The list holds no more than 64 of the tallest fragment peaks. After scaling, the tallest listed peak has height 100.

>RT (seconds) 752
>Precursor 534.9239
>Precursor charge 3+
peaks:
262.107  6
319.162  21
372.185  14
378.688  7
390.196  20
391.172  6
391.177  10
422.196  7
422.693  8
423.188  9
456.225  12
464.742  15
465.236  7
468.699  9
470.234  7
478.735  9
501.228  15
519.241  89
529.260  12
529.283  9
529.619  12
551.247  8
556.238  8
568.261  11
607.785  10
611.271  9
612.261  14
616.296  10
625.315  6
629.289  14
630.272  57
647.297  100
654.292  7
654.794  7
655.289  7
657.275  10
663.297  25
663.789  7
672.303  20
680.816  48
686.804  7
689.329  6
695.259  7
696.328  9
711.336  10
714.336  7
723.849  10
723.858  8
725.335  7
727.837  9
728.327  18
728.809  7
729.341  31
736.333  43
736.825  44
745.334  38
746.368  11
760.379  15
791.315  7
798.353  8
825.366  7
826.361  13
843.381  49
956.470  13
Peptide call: LEEKNDNLQEADGK - very strong
Modifications: none | Molecular formula: C65H107N19O28 | Calculated mass: 1601.7533 Da | Matched intensity: 65% | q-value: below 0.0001 | From protein: DUF349 domain containing protein (NU08_3842, A0A444VTU9) | Neutral mass: 1601.750 Da
Peak identities:
319.16  y3
372.19  y4-H2O
390.20  y4
422.20  b7^2
478.74  b8^2
501.23  y5-H2O
519.24  y5
607.79  y11-NH3^2
616.30  y11^2
629.29  y6-H2O
630.27  y6-NH3
647.30  y6
672.30  y12-NH3^2
680.82  y12^2
711.34  b6-H2O
729.34  b6
736.33  y13-H2O^2
736.83  y13-NH3^2
745.33  y13^2
760.38  y7
825.37  b7-H2O
826.36  b7-NH3
843.38  b7
956.47  b8

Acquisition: organism=Flavobacterium sp. F52. Conditions of this sample: strain: DSM2064 (UW101); material: whole cells; medium: minimal A medium with glucose. The protein sample was treated with trypsin for digestion. Measurements were performed with Orbitrap Fusion as the instrument.